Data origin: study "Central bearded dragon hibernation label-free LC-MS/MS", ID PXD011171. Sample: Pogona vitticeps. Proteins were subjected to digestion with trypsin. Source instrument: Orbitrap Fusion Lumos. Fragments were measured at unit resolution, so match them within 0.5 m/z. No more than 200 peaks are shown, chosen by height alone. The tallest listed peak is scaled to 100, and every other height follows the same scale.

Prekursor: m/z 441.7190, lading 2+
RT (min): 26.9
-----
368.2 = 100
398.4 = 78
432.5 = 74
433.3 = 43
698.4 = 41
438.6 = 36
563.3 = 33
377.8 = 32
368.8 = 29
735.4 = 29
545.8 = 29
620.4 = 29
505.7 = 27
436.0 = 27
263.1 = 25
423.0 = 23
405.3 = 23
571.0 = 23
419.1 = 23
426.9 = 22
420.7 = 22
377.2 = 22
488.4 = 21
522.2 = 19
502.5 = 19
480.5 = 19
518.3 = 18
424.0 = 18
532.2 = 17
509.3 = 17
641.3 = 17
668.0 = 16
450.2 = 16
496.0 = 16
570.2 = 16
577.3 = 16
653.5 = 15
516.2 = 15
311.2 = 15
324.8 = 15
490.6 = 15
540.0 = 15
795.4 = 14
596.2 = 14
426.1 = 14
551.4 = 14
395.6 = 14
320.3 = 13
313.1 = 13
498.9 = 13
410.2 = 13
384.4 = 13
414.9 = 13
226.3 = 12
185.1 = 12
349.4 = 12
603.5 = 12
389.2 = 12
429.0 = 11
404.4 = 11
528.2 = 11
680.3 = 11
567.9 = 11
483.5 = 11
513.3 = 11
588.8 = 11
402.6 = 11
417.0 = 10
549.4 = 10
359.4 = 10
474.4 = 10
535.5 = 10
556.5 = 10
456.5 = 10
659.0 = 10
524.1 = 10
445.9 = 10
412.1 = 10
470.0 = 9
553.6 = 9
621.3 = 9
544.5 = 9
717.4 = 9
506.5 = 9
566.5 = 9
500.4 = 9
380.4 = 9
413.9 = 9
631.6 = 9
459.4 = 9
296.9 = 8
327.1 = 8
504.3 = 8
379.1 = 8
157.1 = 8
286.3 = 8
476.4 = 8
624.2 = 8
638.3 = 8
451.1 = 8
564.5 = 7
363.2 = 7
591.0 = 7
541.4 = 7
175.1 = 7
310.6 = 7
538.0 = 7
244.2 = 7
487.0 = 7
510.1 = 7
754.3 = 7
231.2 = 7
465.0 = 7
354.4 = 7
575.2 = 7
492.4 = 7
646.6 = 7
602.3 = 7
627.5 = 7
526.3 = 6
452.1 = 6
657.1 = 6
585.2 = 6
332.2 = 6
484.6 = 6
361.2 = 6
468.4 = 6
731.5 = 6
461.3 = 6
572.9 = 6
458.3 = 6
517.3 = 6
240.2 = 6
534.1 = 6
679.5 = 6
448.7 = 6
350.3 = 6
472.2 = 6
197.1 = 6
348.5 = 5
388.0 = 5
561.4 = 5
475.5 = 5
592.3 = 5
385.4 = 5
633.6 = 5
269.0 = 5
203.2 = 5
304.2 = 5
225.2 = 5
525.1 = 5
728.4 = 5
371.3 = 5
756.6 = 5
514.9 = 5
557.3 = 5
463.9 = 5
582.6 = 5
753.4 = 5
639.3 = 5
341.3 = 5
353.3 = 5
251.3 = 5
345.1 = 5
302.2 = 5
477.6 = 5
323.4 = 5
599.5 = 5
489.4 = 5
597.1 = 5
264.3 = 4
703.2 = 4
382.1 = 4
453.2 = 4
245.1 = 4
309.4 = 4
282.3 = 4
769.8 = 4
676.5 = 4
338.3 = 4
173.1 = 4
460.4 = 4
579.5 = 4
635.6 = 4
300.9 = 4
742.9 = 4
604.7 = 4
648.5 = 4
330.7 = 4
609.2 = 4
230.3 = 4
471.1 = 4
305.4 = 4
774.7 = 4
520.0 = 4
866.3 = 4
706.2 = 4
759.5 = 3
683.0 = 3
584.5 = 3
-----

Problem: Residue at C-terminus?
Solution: E (glutamate).

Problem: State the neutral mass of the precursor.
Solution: The neutral mass is 881.423 Da, from (m/z − 1.00728) × 2.

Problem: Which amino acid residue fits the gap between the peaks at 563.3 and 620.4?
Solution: Gap 57.1: glycine (G), residue mass 57.0.

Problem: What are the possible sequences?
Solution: SPKHLGDE, probability 0.99

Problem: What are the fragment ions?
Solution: [(368.2, "b7^2"), (398.4, "y7^2"), (432.5, "parent-H2O^2"), (698.4, "y6"), (563.3, "b5"), (735.4, "b7"), (620.4, "b6"), (263.1, "y2"), (450.2, "b4"), (570.2, "y5"), (795.4, "y7"), (185.1, "b2"), (621.3, "b6+i"), (157.1, "a2"), (564.5, "b5+i"), (602.3, "b6-H2O")]

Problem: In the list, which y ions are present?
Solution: y2, y5, y6 and y7.

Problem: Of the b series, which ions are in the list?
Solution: b2, b4, b5, b6 and b7.

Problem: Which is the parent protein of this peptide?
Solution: Voltage-gated monoatomic cation channel TMEM109 (TMEM109, A0A6J0TLV8), residues 232 to 239.

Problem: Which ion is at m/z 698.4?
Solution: m/z 698.4 represents y6, namely the last 6 residues (KHLGDE), charge 1+.